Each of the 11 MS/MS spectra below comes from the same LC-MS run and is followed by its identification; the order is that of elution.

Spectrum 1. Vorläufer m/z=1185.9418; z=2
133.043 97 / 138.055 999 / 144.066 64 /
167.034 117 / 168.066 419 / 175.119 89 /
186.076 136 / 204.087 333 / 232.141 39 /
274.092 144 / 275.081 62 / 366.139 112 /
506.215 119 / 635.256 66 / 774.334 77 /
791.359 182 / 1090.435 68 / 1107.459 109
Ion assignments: y1 = 175.119, y2 = 232.141, y4 = 506.215, y6 = 791.359, y9 = 1107.459, y6-NH3 = 774.334, y9-NH3 = 1090.435, immonium C(cam) = 133.043
Assignment: LEC(cam)NGENDC(cam)GDNSDERNC(cam)GR
Posterior probability: 0.90

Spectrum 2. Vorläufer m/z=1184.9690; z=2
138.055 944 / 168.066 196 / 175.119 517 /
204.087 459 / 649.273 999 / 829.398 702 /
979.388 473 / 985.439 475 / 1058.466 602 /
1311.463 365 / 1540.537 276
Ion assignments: y1 = 175.119, y5 = 649.273, y8 = 979.388, y11 = 1311.463, y13 = 1540.537, b7 = 829.398, b9 = 1058.466
Assignment: RLLC(cam)NGDNDC(cam)GDQSDEANC(cam)R
Posterior probability: 0.90

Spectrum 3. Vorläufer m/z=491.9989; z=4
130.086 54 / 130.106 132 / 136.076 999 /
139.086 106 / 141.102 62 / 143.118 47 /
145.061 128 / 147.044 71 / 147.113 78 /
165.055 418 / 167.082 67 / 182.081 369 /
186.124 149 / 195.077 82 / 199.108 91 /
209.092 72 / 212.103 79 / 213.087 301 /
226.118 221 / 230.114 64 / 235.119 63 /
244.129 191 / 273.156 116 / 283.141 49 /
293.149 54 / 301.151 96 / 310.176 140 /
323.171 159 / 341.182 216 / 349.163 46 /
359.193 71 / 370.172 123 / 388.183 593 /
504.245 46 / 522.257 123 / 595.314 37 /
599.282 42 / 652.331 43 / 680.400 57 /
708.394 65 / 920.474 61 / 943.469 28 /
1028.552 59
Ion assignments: y1 = 182.081, y2 = 310.176, y4 = 522.257, b2 = 145.061, b3 = 273.156, b4 = 388.183, b6 = 599.282, y2-NH3 = 293.149, y4-H2O = 504.245, b4-H2O = 370.172, int GK = 186.124, int PN = 212.103, int DP = 213.087, int PH = 235.119, int KD = 244.129, int GKD = 301.151, int KDP = 341.182, int PNH = 349.163, int PNHFR = 652.331, immonium Y = 136.076
Assignment: SGKDPNHFRPHGLPDKY
Posterior probability: 0.90

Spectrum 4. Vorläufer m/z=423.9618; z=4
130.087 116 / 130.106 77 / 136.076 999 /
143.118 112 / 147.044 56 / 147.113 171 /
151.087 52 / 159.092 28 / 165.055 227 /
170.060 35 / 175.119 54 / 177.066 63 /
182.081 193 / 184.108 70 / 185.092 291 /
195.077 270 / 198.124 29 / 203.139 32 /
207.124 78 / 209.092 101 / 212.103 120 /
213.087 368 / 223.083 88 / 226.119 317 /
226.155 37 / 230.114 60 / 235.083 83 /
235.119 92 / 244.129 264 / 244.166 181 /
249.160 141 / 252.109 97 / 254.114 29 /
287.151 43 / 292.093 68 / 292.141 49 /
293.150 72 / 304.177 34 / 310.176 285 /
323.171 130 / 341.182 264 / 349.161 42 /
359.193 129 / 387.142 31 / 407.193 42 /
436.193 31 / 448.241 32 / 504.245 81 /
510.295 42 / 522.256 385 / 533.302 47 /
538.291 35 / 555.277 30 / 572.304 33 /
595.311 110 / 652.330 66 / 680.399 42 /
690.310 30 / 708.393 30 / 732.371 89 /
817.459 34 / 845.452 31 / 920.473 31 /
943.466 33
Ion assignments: y1 = 182.081, y2 = 310.176, y4 = 522.256, b2 = 213.087, y2-NH3 = 293.150, y3-H2O = 407.193, y4-H2O = 504.245, y12-NH3(2+) = 732.371, b2-H2O = 195.077, a2 = 185.092, int PN-CO = 184.108, int PH-CO = 207.124, int PN = 212.103, int PH = 235.119, int DK = 244.129, int NH = 252.109, int PHG = 292.141, int FR = 304.177, int PDK = 341.182, int PNH = 349.161, int RPHG = 448.241, int HFRP = 538.291, int NHFR = 555.277, int PNHFR = 652.330, immonium Y = 136.076
Assignment: DPNHFRPHGLPDKY
Posterior probability: 0.90

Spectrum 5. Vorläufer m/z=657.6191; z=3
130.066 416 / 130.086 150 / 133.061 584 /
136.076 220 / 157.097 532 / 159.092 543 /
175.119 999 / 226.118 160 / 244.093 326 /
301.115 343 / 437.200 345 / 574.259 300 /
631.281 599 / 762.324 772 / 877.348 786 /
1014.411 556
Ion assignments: y1 = 175.119, y3 = 437.200, y4 = 574.259, y5 = 631.281, y6 = 762.324, y7 = 877.348, y8 = 1014.411, b2 = 157.097, int DQ = 244.093, int GDQ = 301.115, immonium W = 159.092
Assignment: VGDQWDKQHDMGHMMR
Posterior probability: 0.99

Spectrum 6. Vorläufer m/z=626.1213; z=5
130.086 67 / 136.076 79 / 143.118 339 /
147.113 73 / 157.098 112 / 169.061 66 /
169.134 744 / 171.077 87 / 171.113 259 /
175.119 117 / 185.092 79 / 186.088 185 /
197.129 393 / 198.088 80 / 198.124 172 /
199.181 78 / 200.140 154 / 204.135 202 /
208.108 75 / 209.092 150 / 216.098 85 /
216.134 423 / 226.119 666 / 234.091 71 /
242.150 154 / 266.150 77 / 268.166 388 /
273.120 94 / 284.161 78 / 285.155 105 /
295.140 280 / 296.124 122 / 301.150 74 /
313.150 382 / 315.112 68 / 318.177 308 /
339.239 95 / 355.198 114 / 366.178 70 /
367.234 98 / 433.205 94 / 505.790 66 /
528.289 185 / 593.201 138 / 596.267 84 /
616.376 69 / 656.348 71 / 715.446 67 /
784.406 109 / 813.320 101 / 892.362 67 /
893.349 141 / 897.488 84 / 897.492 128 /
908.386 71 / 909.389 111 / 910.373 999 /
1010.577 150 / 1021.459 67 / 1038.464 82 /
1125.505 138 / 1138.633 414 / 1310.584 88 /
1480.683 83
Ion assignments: y1 = 147.113, y2 = 204.135, y3 = 318.177, y4 = 433.205, y5 = 596.267, y7 = 813.320, y8 = 910.373, y9 = 1038.464, y10 = 1125.505, y12 = 1310.584, y14 = 1480.683, b4 = 528.289, b5 = 656.348, b6 = 784.406, b7 = 897.488, b8 = 1010.577, b8(2+) = 505.790, b9 = 1138.633, y1-NH3 = 130.086, y3-NH3 = 301.150, y8-H2O = 892.362, y8-NH3 = 893.349, int SPV-H2O = 266.150, int PVA = 268.166, int GQS = 273.120, int SPV = 284.161, int VGQ = 285.155, int PQS-H2O = 295.140, int PQS = 313.150, int PGC(cam) = 315.112, int SPVA = 355.198, int PVAV = 367.234, int PGC(cam)YD = 593.201, immonium Y = 136.076
Assignment: KRQDQQIIQPQSPVAVGQSKPGC(cam)YDNGK
Posterior probability: 0.99

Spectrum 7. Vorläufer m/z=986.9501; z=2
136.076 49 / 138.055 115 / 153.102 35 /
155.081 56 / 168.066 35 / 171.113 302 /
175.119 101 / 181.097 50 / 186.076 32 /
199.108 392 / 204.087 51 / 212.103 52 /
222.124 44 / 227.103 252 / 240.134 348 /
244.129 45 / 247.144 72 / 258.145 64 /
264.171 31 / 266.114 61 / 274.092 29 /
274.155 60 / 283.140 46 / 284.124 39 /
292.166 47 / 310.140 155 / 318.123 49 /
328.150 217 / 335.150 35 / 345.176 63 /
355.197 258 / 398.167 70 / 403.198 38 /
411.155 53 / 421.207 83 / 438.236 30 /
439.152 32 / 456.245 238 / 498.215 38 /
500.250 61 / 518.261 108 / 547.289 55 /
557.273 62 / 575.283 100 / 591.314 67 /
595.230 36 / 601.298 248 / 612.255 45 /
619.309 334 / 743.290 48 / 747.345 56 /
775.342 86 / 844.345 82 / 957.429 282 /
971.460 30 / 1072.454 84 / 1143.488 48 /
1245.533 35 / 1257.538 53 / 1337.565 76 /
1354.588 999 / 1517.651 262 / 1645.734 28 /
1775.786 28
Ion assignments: y1 = 175.119, y2 = 335.150, y3 = 498.215, y4 = 612.255, y5 = 743.290, y6 = 844.345, y7 = 957.429, y8 = 1072.454, y9 = 1143.488, y10 = 1257.538, y11 = 1354.588, y12 = 1517.651, y13 = 1645.734, b2 = 199.108, b3 = 328.150, b4 = 456.245, b5 = 619.309, y2-NH3 = 318.123, y4-NH3 = 595.230, y11-NH3 = 1337.565, b2-H2O = 181.097, b3-H2O = 310.140, b4-H2O = 438.236, b5-H2O = 601.298, a2 = 171.113, a5 = 591.314, int PN = 212.103, int PE = 227.103, int EK-H2O = 240.134, int EK = 258.145, int KY-CO = 264.171, int PNA = 283.140, int KY = 292.166, int PEK = 355.197, int PNAD = 398.167, int EKY-H2O = 403.198, int EKY = 421.207, int PEKY = 518.261, immonium Y = 136.076
Assignment: TPEKYPNADLTMNYC(cam)R
Posterior probability: 0.99

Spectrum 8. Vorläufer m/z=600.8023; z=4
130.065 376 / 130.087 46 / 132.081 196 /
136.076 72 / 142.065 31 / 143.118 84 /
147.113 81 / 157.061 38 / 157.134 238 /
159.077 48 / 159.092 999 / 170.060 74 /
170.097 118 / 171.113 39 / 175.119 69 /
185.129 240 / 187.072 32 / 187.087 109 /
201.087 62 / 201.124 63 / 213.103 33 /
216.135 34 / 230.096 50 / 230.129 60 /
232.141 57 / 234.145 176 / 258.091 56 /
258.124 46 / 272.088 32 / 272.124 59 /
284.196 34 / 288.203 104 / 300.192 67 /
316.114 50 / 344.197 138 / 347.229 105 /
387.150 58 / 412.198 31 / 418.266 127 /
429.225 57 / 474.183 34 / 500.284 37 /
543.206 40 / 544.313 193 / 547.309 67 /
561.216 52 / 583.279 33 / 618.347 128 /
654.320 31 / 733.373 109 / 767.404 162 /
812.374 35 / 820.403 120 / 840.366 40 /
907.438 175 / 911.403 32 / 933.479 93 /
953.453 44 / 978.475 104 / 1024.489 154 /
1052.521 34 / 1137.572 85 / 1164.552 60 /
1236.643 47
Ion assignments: y1 = 147.113, y2 = 234.145, y3 = 347.229, y4 = 418.266, y5 = 547.309, y6 = 618.347, y7 = 733.373, y8 = 820.403, y9 = 907.438, y10 = 978.475, y11 = 1164.552, b2 = 185.129, b3 = 284.196, b8 = 767.404, b10 = 1024.489, b11 = 1137.572, b12 = 1236.643, y1-NH3 = 130.087, y2-H2O = 216.135, y4-NH3(2+) = 201.124, a2 = 157.134, int AV-CO = 143.118, int AS = 159.077, int AV = 171.113, int DA = 187.072, int AE = 201.087, int PC(cam)-CO = 230.096, int WA-CO = 230.129, int PC(cam) = 258.091, int WA = 258.124, int AEA = 272.124, int DAE = 316.114, int DAEA = 387.150, immonium W = 159.092
Assignment: LAVTTHGSPC(cam)LVWASSDAEALSK
Posterior probability: 0.99

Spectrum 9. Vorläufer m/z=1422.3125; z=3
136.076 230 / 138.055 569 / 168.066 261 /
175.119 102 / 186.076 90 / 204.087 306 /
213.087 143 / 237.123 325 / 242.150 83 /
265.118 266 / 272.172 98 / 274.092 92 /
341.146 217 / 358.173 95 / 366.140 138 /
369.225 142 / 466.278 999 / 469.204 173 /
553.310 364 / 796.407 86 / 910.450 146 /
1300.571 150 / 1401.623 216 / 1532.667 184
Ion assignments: y1 = 175.119, y2 = 272.172, y3 = 369.225, y4 = 466.278, y5 = 553.310, y7 = 796.407, y8 = 910.450, y11 = 1300.571, y12 = 1401.623, y13 = 1532.667, b2 = 265.118, a2 = 237.123, int PD = 213.087, int LQ = 242.150, int PDQ = 341.146, int PDQQ = 469.204, immonium Y = 136.076
Assignment: TYLQGESVKVEC(cam)YSGYSLPDQQSLMTC(cam)TENGWSPPPR
Posterior probability: 0.90

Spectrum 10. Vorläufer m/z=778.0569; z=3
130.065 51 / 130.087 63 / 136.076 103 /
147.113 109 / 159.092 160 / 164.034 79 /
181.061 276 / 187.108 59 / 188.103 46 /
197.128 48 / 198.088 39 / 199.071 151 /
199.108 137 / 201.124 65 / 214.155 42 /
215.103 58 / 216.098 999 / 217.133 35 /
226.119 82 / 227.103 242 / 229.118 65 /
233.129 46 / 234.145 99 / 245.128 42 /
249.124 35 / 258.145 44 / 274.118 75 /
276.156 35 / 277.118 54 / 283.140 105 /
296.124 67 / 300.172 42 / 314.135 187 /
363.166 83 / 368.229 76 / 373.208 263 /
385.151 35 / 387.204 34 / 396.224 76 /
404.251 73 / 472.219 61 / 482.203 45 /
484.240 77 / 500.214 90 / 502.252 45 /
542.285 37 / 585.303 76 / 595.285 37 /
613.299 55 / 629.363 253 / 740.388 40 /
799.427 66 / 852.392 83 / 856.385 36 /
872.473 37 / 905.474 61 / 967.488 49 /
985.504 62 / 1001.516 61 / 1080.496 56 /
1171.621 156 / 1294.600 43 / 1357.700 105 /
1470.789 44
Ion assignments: y1 = 147.113, y2 = 276.156, y3 = 373.208, y3(2+) = 187.108, y4 = 502.252, y7 = 872.473, y8 = 1001.516, y10 = 1171.621, y11 = 1357.700, y12 = 1470.789, y16(2+) = 985.504, b2 = 216.098, b3 = 363.166, y1-NH3 = 130.087, y2-H2O = 258.145, y4-H2O = 484.240, b2-H2O = 198.088, b2-NH3 = 199.071, a2 = 188.103, int PE-CO = 199.108, int FP-CO = 217.133, int PE = 227.103, int FP = 245.128, int SW = 274.118, int PES-H2O = 296.124, int WL = 300.172, int PES = 314.135, int SWL = 387.204, int PESW = 500.214, int PESWL = 613.299, immonium W = 159.092
Assignment: SQFPESWLWGIEELKEPEK
Posterior probability: 0.99

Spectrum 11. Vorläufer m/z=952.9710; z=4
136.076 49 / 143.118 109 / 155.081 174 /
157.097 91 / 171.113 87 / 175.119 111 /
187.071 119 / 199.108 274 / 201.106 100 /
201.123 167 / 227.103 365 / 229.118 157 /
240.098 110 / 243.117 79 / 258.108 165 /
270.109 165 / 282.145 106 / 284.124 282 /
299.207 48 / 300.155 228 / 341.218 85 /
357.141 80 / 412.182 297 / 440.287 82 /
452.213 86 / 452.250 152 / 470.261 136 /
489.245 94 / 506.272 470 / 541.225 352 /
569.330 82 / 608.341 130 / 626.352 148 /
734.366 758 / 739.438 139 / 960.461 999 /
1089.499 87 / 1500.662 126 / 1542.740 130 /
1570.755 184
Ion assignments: y1 = 175.119, y4 = 506.272, y6 = 734.366, y8 = 960.461, y9 = 1089.499, b2 = 229.118, b3 = 300.155, b5 = 470.261, b6 = 569.330, b7 = 626.352, b8 = 739.438, y4-NH3 = 489.245, b3-H2O = 282.145, b5-H2O = 452.250, b7-H2O = 608.341, a2 = 201.123, int VA-CO = 143.118, int PG = 155.081, int GV = 157.097, int VA = 171.113, int AD = 187.071, int EP-CO = 199.108, int EP = 227.103, int EQ-H2O = 240.098, int EQ = 258.108, int PGD = 270.109, int PGE = 284.124, int VALG = 341.218, int PGDS = 357.141, int PGEQ = 412.182, int PGEQE = 541.225
Assignment: EVALGVGIPGDSIVTLADRGEC(cam)VPGEQEPEPMPFSR
Posterior probability: 0.90

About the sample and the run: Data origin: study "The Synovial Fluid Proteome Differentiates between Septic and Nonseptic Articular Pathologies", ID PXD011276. The biological material was derived from Equus caballus. Conditions of this sample: material: synovial fluid; health: healthy; collection: post mortem, abattoir; extract: ProteoMiner low-abundance protein enrichment, on-bead tryptic digest. The digest was prepared with trypsin. Instrument used: Q Exactive.